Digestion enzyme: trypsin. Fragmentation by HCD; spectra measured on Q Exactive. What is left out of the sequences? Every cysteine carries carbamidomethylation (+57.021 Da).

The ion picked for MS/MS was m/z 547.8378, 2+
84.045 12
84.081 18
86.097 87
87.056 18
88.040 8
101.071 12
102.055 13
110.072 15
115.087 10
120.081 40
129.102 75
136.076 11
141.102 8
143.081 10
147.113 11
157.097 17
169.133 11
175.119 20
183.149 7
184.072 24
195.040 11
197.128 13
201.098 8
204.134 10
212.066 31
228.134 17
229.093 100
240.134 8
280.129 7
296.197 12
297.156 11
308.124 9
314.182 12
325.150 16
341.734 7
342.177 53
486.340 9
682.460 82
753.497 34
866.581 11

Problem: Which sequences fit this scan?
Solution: NNLAPVVVLR
ID confidence: 99%
Next best: n/a

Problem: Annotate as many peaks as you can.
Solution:
- 86.097: immonium L/I
- 87.056: a1
- 169.133: int(PV-CO)
- 175.119: y1
- 197.128: int(PV)
- 201.098: a2
- 212.066: b2-NH3
- 228.134: int(NL)
- 229.093: b2
- 296.197: int(PVV)
- 314.182: a3
- 325.150: b3-NH3
- 341.734: y6^2
- 342.177: b3
- 486.340: y4
- 682.460: y6
- 753.497: y7
- 866.581: y8

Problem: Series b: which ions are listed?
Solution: b2 and b3.

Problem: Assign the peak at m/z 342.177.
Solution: The peak at m/z 342.177 is the ion b3, which here means the first 3 residues (NNL), charge 1+.